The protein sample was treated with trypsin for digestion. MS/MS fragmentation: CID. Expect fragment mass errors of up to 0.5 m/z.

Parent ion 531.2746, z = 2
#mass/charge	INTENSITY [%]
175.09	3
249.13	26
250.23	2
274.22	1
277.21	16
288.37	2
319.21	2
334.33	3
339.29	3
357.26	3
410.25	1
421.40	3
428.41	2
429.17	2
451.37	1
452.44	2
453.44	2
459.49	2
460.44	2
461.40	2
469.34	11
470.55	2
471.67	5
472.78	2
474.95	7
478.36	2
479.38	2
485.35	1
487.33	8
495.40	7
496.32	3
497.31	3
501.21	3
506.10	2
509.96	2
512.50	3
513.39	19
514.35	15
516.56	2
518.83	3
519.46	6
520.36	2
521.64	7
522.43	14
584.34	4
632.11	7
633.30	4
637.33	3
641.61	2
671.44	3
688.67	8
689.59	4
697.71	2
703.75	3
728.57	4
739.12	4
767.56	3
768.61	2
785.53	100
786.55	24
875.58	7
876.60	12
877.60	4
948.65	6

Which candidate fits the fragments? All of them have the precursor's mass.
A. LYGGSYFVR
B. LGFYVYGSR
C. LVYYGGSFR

A
The matched b and y ions number 13 for A, 4 for B and 3 for C.

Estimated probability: 99%
Explained peaks: y1 at 175.09, a2 at 249.13, b2 at 277.21, b3 at 334.33, y3 at 421.40, y8(2+) at 474.95, parent-H2O(2+) at 522.43, y4 at 584.34, y5 at 671.44, y6 at 728.57, y7-H2O at 767.56, y7-H2O isotope at 768.61, y7 at 785.53, y7 isotope at 786.55, y8 at 948.65